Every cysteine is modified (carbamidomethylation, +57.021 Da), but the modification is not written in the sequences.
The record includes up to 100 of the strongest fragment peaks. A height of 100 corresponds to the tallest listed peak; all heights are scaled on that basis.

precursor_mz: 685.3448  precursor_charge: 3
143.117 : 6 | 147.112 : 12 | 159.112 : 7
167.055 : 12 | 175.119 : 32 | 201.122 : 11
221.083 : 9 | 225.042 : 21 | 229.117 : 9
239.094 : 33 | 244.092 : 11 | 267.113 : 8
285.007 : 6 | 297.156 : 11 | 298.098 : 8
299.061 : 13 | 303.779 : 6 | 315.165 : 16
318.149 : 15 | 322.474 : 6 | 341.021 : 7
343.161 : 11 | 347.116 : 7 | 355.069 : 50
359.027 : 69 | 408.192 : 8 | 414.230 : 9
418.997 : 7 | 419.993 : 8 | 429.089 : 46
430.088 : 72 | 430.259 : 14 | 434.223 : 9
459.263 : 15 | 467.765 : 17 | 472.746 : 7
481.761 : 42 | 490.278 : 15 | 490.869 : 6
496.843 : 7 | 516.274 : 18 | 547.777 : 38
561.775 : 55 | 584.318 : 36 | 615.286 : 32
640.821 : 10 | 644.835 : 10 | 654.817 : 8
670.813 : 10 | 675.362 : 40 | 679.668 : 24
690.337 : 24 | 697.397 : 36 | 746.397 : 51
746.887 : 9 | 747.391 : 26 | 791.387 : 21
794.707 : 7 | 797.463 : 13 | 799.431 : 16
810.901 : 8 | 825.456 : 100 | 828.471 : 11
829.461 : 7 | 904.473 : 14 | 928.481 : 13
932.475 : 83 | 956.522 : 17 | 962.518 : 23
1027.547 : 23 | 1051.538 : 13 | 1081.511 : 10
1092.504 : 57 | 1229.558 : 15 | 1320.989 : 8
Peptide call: RVQAELQHCWALQMQR
Posterior probability: 99%
Modifications: only the fixed ones
Chemical formula: C87H140N30O24S2
Calculated monoisotopic mass: 2053.0098 Da
Precursor error: +1.3 ppm
Intensity explained: 49%
Bonds covered: 10 of 15
Protein match: Gamma-tubulin complex component 4 (TUBGCP4, Q9UGJ1)
Protein positions: 487-502
Protein's organism: Homo sapiens
Observed mass: 2053.013 Da
Order taken from the database: R1-E5, M14-Q15
Peak labels: {"y1": 175.119, "internal HC": 298.098, "internal CW": 347.116, "y3": 434.223, "b8²⁺": 481.761, "b9²⁺": 561.775, "b5": 584.318, "y9²⁺": 615.286, "b10²⁺": 654.817, "y10-NH3²⁺": 670.813, "y5": 675.362, "precursor-NH3³⁺": 679.668, "b11²⁺": 690.337, "b6": 697.397, "y6": 746.397, "b12²⁺": 746.887, "y6 M+1": 747.391, "y12-H2O²⁺": 791.387, "a7": 797.463, "b13²⁺": 810.901, "b7": 825.456, "y7": 932.475, "b8": 962.518, "y8": 1092.504, "y9": 1229.558}

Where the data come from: The sample was taken from Homo sapiens. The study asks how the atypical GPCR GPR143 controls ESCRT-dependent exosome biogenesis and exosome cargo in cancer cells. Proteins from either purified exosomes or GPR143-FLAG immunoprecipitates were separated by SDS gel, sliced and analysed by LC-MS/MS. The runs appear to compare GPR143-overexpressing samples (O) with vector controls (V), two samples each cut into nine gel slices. Instrument for these spectra: Q Exactive.